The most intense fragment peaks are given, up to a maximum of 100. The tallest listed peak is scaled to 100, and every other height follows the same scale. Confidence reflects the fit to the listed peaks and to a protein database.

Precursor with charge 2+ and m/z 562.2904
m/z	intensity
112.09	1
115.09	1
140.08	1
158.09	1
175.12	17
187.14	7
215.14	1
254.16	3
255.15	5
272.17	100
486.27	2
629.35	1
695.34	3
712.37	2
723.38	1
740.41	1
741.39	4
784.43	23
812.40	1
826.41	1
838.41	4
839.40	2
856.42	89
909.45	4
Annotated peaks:
175.12,y1
723.38,y5
838.41,y6
909.45,y7
215.14,b2
158.09,y1-NH3
187.14,a2
112.09,Imm-R-NH3
Candidates:
1. TIADEYQKR: 0.90
Mods: none
Chemical formula: C48H78N14O17
Cleavages seen: 4 of 8
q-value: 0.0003
Precursor neutral mass: 1122.566 Da

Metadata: The proteins were cleaved with trypsin. Fragmentation by HCD.